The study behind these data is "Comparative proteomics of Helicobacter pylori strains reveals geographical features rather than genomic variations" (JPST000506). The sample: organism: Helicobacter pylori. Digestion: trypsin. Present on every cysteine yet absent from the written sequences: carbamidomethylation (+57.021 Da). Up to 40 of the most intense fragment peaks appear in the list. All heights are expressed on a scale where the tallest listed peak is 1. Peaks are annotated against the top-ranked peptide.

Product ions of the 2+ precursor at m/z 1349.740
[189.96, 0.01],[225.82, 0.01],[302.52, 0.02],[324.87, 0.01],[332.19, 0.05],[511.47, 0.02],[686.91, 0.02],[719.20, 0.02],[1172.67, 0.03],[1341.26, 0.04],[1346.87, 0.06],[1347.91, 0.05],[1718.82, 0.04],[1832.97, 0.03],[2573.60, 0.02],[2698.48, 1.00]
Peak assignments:
y4: 332.19
y13: 1346.87
b14: 1718.82
precursor: 2698.48
Peptide: EIDSFYQAFNHPLRPLLLIVGGAK (toss-up)
Observed mass: 2697.465 Da